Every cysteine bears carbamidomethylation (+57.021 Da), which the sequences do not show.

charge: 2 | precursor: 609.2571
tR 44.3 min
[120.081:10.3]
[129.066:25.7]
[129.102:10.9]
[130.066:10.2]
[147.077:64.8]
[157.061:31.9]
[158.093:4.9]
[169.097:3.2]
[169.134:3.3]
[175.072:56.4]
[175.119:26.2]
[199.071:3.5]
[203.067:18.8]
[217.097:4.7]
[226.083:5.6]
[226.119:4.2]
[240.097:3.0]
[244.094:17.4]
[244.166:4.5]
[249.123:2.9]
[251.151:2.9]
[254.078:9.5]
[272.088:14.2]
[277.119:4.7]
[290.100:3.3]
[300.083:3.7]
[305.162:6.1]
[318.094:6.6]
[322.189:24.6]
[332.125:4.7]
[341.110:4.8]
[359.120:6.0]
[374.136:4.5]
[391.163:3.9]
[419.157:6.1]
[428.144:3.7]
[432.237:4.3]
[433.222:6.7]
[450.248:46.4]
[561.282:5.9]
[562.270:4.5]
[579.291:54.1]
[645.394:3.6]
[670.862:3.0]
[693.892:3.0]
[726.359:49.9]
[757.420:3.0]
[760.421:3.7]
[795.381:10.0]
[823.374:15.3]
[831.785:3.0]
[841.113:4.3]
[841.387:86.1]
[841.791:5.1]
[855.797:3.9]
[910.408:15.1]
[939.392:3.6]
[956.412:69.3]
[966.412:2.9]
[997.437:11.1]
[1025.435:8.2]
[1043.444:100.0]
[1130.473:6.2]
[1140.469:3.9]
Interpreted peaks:
m/z 175.119: y1 +R
m/z 322.189: y2 +F
m/z 450.248: y3 +Q
m/z 579.291: y4 +E
m/z 726.359: y5 +F
m/z 841.387: y6 +S[+27.9949]
m/z 956.412: y7 +D
m/z 1043.444: y8 +S
m/z 1130.473: y9 +S
m/z 175.072: b2 +SS
m/z 158.093: y1-NH3
m/z 305.162: y2-NH3
m/z 432.237: y3-H2O
m/z 433.222: y3-NH3
m/z 561.282: y4-H2O
m/z 823.374: y6-H2O
m/z 939.392: y7-NH3
m/z 1025.435: y8-H2O
m/z 157.061: b2-H2O
m/z 244.094: b3-H2O
m/z 359.120: b4-H2O
m/z 147.077: a2
m/z 203.067: internal SD
m/z 249.123: internal FE-CO
m/z 272.088: internal SSD-H2O
m/z 277.119: internal FE
m/z 290.100: internal SSD
m/z 300.083: internal SDS[+27.9949]-H2O
m/z 318.094: internal SDS[+27.9949]
m/z 120.081: imm F
Peptide: SSSDS[+27.9949]FEQFR
Confidence: probable, 90%
Runners-up: -
Calculated monoisotopic mass: 1216.4996 Da
Error: +0.0 ppm
Bond coverage: 9 of 9
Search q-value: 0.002
Observed mass: 1216.500 Da

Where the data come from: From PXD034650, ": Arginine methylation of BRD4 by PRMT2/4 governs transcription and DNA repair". The sample was prepared from Homo sapiens. enzyme=trypsin. Fragmentation was carried out by HCD, with Orbitrap Fusion Lumos as the instrument.